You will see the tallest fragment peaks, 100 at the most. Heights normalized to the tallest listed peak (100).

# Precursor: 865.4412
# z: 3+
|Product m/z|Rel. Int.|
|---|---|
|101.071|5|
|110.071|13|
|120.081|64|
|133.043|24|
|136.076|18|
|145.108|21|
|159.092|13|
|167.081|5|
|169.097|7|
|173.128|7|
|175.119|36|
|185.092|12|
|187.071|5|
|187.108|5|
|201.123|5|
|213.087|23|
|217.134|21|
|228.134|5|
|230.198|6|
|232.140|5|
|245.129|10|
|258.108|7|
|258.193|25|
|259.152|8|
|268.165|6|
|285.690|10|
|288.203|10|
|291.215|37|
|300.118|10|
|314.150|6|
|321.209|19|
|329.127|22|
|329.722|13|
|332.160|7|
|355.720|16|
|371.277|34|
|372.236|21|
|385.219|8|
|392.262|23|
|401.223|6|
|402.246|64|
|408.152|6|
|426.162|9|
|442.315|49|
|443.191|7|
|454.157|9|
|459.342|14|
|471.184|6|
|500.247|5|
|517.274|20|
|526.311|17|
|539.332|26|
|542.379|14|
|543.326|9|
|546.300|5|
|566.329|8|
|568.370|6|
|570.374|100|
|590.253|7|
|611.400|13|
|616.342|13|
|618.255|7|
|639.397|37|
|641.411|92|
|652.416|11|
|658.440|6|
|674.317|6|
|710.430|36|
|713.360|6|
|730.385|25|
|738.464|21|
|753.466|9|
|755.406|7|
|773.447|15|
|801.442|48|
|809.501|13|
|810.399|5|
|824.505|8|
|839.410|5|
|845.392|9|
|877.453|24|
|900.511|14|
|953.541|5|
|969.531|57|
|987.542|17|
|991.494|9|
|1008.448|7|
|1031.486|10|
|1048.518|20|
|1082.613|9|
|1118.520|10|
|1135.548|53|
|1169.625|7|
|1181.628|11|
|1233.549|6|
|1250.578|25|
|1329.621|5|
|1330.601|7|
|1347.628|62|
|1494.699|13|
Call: [iTRAQ4plex]-LIAQAC[Carbamidomethyl]VSIFPDSGNFNVDNIR (confidence 0.99)
PTMs: an iTRAQ 4-plex tag on the N-terminus and carbamidomethylation on C6; Molecular formula: C111[13C]3H180N31[15N]O35S; Monoisotopic mass: 2593.3081 Da; Mass error: -2.4 ppm; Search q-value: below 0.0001; Order taken from the database: none
Marked peaks: 175.119 is y1, 288.203 is y2, 402.246 is y3, 517.274 is y4, 616.342 is y5, 730.385 is y6, 877.453 is y7, 991.494 is y8, 1048.518 is y9, 1135.548 is y10, 1250.578 is y11, 1347.628 is y12, 674.317 is y12²⁺, 1494.699 is y13, 258.193 is b1, 371.277 is b2, 442.315 is b3, 570.374 is b4, 641.411 is b5, 801.442 is b6, 900.511 is b7, 987.542 is b8, 385.219 is y3-NH3, 500.247 is y4-NH3, 713.360 is y6-NH3, 1031.486 is y9-NH3, 1118.520 is y10-NH3, 1233.549 is y11-NH3, 1329.621 is y12-H2O, 1330.601 is y12-NH3, 969.531 is b8-H2O, 1082.613 is b9-H2O, 230.198 is a1, 542.379 is a4, 773.447 is a6, 169.097 is VS-H2O internal, 173.128 is SI-CO internal, 185.092 is PD-CO internal, 187.108 is VS internal, 201.123 is SI internal, 213.087 is PD internal, 217.134 is FP-CO internal, 228.134 is NI internal, 245.129 is FP internal, 300.118 is PDS internal, 443.191 is NVDN internal, 471.184 is PDSGN internal, 618.255 is PDSGNF internal, 101.071 is immonium Q, 120.081 is immonium F, 133.043 is immonium C(cam), 145.108 is intact tag

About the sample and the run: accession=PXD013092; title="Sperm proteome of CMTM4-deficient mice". Sample organism: Mus musculus. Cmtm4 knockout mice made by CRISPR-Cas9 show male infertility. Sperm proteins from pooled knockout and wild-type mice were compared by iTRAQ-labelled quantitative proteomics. Experimental condition: material: sperm; itraq mix: Cmtm4 knockout and wild type. Digestion of the proteins employed trypsin. Acquired on Q Exactive.